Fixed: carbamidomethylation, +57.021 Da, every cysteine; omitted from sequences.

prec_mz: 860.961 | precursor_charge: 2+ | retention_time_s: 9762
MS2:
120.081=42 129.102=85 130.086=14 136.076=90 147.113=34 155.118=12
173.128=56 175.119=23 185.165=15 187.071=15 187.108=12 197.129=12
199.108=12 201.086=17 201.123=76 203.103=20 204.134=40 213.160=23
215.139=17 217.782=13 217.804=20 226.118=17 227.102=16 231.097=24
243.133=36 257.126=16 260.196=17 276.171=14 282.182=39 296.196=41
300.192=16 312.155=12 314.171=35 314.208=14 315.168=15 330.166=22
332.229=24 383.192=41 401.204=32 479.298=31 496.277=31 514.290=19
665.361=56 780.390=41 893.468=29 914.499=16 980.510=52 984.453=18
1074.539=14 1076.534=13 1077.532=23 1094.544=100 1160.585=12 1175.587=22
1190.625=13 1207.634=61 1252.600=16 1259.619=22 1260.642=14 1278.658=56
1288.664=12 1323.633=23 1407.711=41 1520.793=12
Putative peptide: LSIEALNSLDGEFKGK (confidence 99%)
Modifications: none
Elemental formula: C76H125N19O26
Calculated monoisotopic mass: 1719.9043 Da
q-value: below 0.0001
Species: Danio rerio
Residues the ladder does not order: L1-S2, G11-E12
Assigned peaks:
120.081	imm F
129.102	y1-H2O
130.086	y1-NH3
147.113	y1
173.128	a2
187.071	internal-GE
187.108	y2-NH3
201.086	internal-EA
201.123	b2
204.134	y2
215.139	internal-IE-CO
243.133	internal-IE
276.171	internal-FK
296.196	b3-H2O
312.155	internal-SIE-H2O
314.171	internal-IEA
314.208	b3
315.168	internal-LNS
330.166	internal-SIE
332.229	y3
401.204	internal-SIEA
479.298	y4
496.277	b5-H2O
514.290	b5
665.361	y6
780.390	y7
893.468	y8
980.510	y9
1076.534	y10-H2O
1077.532	y10-NH3
1094.544	y10
1207.634	y11
1260.642	y12-H2O
1278.658	y12
1407.711	y13
1520.793	y14

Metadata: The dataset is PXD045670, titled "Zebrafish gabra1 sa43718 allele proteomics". Sample species: Danio rerio. Experimental condition: material: whole brain homogenate. Proteolytic enzyme: trypsin. Mass spectrometer: Q Exactive.